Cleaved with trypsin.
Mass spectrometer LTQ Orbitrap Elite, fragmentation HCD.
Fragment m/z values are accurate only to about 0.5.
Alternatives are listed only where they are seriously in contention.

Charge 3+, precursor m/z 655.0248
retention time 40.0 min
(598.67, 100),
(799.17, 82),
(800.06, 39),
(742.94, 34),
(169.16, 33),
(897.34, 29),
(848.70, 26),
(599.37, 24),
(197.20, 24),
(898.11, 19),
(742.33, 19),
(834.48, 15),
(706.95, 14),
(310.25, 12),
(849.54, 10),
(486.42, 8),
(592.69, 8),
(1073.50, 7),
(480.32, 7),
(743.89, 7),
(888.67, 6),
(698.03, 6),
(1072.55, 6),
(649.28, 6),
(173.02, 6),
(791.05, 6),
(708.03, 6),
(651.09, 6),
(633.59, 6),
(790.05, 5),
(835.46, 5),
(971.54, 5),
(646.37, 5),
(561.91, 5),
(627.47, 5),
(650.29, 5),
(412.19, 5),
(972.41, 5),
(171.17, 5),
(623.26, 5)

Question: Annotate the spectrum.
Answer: 310.25 y_5 2+; 834.48 y_8; 971.54 y_9; 486.42 y_9 2+; 1072.55 y_10; 706.95 y_13 2+; 742.33 y_14 2+; 799.17 y_15 2+; 848.70 y_16 2+; 897.34 y_17 2+; 598.67 y_17 3+; 171.17 b_2; 480.32 b_5; 698.03 y_13-H2O 2+; 790.05 y_15-H2O 2+; 646.37 b_7-H2O; 649.28 p-H2O 3+; 835.46 y_8 iso1

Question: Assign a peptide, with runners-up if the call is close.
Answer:
1. AVPVIAINLTHGTGTEVDR (very strong)

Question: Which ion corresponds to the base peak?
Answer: The ion at m/z 598.67 is y_17 3+, corresponding to the last 17 residues (PVIAINLTHGTGTEVDR), charge 3+.